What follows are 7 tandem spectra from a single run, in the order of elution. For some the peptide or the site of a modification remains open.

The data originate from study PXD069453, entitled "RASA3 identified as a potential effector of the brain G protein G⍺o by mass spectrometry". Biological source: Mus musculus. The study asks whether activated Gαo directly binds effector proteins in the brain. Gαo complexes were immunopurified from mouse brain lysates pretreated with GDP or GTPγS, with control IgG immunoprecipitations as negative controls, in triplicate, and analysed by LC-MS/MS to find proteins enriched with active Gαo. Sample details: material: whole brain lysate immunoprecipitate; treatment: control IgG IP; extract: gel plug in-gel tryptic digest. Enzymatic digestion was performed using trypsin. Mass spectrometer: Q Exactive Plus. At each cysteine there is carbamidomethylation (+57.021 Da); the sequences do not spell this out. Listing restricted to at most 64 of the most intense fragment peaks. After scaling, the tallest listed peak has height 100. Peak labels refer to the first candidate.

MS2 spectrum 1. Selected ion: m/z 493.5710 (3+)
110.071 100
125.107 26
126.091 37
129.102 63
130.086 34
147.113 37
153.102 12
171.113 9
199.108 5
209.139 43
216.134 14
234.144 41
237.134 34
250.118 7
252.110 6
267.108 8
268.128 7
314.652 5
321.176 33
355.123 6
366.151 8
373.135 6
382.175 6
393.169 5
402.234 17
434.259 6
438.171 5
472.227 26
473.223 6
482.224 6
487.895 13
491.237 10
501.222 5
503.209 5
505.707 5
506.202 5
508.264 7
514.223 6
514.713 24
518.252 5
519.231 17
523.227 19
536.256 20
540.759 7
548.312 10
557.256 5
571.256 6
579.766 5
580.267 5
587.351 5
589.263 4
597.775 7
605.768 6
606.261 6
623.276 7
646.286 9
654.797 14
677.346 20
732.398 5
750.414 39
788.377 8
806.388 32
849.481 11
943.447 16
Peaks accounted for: 147.113 = y1+; 234.144 = y2+; 321.176 = y3+; 434.259 = y4+; 677.346 = y6+; 806.388 = y7+; 943.447 = y8+; 472.227 = y8++; 540.759 = y9++; 597.775 = y10++; 654.797 = y11++; 171.113 = b1+; 536.256 = b4+; 523.227 = b8++; 579.766 = b9++; 129.102 = y1-H2O+; 130.086 = y1-NH3+; 216.134 = y2-H2O+; 788.377 = y7-H2O+; 589.263 = y10-NH3++; 646.286 = y11-NH3++; 268.128 = b2-NH3+; 382.175 = b3-NH3+; 518.252 = b4-H2O+; 519.231 = b4-NH3+; 393.169 = b6-NH3++; 514.223 = b8-H2O++; 514.713 = b8-NH3++; 571.256 = b9-NH3++; 508.264 = a4+; 487.895 = precursor-NH3+++; 252.110 = int. NH; 267.108 = int. HE; 355.123 = int. EEN-H2O; 366.151 = int. NNH; 373.135 = int. EEN; 503.209 = int. NNHH; 110.071 = imm(H); 580.267 = b9++ isotope
Proposed peptide: [+42.0106]-KNNHHEENISSK
Probability: 0.90
Not ruled out: -
Modified residues: acetylation on the N-terminus | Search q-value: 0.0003

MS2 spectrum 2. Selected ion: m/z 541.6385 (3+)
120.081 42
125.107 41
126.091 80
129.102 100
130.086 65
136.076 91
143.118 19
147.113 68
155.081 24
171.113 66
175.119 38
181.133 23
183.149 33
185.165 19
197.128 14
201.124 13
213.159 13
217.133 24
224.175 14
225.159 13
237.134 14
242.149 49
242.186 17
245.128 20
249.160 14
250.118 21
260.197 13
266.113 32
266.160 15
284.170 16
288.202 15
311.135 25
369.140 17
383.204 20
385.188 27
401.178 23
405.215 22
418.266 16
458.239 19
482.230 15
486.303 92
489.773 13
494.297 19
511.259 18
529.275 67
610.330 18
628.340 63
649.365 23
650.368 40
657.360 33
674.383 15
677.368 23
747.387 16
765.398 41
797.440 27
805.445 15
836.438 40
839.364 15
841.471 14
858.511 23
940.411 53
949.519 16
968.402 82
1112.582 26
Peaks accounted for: 147.113 = y1+; 284.170 = y2+; 458.239 = y4+; 529.275 = y5+; 628.340 = y6+; 765.398 = y7+; 383.204 = y7++; 836.438 = y8+; 949.519 = y9+; 1112.582 = y10+; 677.368 = y12++; 171.113 = b1+; 674.383 = b5+; 858.511 = b7+; 129.102 = y1-H2O+; 130.086 = y1-NH3+; 266.160 = y2-H2O+; 511.259 = y5-H2O+; 610.330 = y6-H2O+; 747.387 = y7-H2O+; 494.297 = b4-NH3+; 657.360 = b5-NH3+; 841.471 = b7-NH3+; 489.773 = b8-NH3++; 143.118 = a1+; 242.186 = a2+; 185.165 = int. VI-CO; 213.159 = int. VI; 237.134 = int. HV; 242.149 = int. IQ; 405.215 = int. IQY; 136.076 = imm(Y)
Proposed peptide: [+42.0106]-KVIQYLAHVASSHK
Probability: 0.90
Not ruled out: -
Modified residues: acetylation on the N-terminus | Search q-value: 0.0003

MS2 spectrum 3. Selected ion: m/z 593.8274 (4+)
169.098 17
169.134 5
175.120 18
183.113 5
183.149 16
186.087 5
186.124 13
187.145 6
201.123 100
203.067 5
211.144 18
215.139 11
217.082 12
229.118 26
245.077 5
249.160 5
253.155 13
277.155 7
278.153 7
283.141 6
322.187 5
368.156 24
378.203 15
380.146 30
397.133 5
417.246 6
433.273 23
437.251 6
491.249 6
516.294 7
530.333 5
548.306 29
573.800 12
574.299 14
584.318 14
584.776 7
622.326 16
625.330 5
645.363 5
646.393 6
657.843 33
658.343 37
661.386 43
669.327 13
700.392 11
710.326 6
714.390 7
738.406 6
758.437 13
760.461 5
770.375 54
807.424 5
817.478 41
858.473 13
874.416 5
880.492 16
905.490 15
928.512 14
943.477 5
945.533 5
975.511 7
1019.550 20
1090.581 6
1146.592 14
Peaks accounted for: 433.273 = y4+; 548.306 = y5+; 661.386 = y6+; 760.461 = y7+; 817.478 = y8+; 945.533 = y9+; 625.330 = b5+; 738.406 = b6+; 880.492 = b8+; 1146.592 = b10+; 573.800 = b10++; 622.326 = b11++; 657.843 = b12++; 714.390 = b13++; 322.187 = y6-H2O++; 928.512 = y9-NH3+; 574.299 = b10++ isotope; 658.343 = b12++ isotope
Proposed peptide: [+26.0157]-RLEAELAAHEPAIQGVLDTGKK
Probability: 0.65
Not ruled out: -

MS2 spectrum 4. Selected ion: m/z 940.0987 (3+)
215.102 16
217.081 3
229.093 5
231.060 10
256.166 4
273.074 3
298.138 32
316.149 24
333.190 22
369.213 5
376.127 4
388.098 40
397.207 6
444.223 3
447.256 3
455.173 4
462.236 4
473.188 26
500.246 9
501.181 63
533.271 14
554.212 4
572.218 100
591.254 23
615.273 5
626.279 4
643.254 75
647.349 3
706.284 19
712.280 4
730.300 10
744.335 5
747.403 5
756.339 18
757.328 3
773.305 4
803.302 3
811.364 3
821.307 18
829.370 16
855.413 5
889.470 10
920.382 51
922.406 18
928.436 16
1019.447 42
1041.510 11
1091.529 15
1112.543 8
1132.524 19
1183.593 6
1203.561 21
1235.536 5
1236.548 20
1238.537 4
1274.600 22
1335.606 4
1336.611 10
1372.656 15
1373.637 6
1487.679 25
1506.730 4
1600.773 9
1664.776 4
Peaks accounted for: 333.190 = y2+; 462.236 = y3+; 533.271 = y4+; 747.403 = y6+; 889.470 = y8+; 1091.529 = y10+; 1372.656 = y13+; 1487.679 = y14+; 744.335 = y14++; 1600.773 = y15+; 215.102 = b2+; 316.149 = b3+; 1336.611 = b25++; 444.223 = y3-H2O+; 298.138 = b3-H2O+; 397.207 = b4-H2O+; 626.279 = b6-NH3+; 773.305 = b7-NH3+; 376.127 = int. NNM[+15.9949]; 500.246 = int. IAEW
Proposed peptide: VDTVNNM[+15.9949]ADELIN[+0.9840]SGHSDAATIAEWK
Probability: 0.85
Not ruled out: -
Modified residues: oxidation on M7 and deamidation on N13 | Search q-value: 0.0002

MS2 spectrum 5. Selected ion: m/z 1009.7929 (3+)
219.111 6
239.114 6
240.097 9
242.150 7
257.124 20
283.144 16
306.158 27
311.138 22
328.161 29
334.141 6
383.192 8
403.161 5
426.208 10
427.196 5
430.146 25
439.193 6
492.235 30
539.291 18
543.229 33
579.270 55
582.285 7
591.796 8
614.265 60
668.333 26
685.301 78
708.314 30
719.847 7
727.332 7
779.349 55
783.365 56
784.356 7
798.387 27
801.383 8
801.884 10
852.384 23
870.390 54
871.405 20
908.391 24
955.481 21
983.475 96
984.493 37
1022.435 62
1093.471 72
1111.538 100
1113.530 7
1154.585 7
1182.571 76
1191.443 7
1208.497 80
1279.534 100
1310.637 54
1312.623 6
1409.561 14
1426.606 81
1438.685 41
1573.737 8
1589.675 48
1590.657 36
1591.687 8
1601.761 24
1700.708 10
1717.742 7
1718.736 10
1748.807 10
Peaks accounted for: 306.158 = y2+; 492.235 = y3+; 579.270 = y4+; 708.314 = y5+; 779.349 = y6+; 908.391 = y7+; 1022.435 = y8+; 1093.471 = y9+; 1208.497 = y10+; 1279.534 = y11+; 1426.606 = y12+; 1589.675 = y13+; 1717.742 = y14+; 426.208 = b3+; 539.291 = b4+; 668.333 = b5+; 783.365 = b6+; 870.390 = b7+; 983.475 = b8+; 1111.538 = b9+; 1182.571 = b10+; 591.796 = b10++; 1310.637 = b11+; 1438.685 = b12+; 719.847 = b12++; 1601.761 = b13+; 801.383 = b13++; 1748.807 = b14+; 1409.561 = y12-NH3+; 1700.708 = y14-NH3+; 852.384 = b7-H2O+; 955.481 = a8+; 1154.585 = a10+; 219.111 = int. FA; 242.150 = int. LQ; 257.124 = int. QQ; 283.144 = int. YF-CO; 311.138 = int. YF; 328.161 = int. QAQ; 334.141 = int. FAD; 403.161 = int. ESW; 439.193 = int. QYF; 801.884 = b13++ isotope; 1718.736 = y14+ isotope
Proposed peptide: [+26.0157]-RQDLEDSLQAQQYFADANEAESWMR
Probability: 0.60
Not ruled out: -

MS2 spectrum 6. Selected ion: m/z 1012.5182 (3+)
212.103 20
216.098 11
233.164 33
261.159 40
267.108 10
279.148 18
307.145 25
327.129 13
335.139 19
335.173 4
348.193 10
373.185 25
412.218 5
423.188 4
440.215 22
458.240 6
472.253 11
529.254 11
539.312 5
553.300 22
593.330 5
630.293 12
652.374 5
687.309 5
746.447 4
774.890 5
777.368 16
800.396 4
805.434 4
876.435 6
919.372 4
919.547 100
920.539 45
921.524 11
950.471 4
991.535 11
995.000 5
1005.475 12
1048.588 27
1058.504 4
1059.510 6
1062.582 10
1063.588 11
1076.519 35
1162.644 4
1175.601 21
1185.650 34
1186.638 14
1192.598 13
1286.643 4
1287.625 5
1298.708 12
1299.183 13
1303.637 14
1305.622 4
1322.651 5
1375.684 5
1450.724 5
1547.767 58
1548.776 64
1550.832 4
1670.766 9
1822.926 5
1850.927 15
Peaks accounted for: 539.312 = y4+; 919.547 = y8+; 1048.588 = y9+; 1185.650 = y10+; 593.330 = y10++; 1298.708 = y11+; 212.103 = b2+; 327.129 = b3+; 440.215 = b4+; 553.300 = b5+; 652.374 = b6+; 1303.637 = b12+; 1850.927 = b17+; 1192.598 = b22++; 423.188 = b4-NH3+; 412.218 = a4+; 1822.926 = a17+
Proposed peptide: NPDILVGENDLTALSYLHEPAVLHNLR plus a sodium ion in place of a proton (+21.982 Da), site not determined
Probability: 0.40
Not ruled out: -

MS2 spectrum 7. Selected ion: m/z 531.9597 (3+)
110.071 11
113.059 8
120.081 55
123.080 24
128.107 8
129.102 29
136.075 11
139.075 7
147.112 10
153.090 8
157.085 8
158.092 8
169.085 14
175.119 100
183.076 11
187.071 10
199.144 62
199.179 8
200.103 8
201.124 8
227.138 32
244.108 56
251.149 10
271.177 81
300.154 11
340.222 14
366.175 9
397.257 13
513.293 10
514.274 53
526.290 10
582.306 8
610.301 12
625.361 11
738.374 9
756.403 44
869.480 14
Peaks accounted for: 147.112 = y1+; 397.257 = y3+; 625.361 = y5+; 756.403 = y6+; 869.480 = y7+; 227.138 = b2+; 340.222 = b3+; 526.290 = b5+; 129.102 = y1-H2O+; 199.144 = a2+; 300.154 = int. LAD; 366.175 = int. LDH; 110.071 = imm(H)
Proposed peptide: [+42.0106]-ALLADAQIMLDHLK
Probability: 0.85
Not ruled out: -
Modified residues: acetylation on the N-terminus | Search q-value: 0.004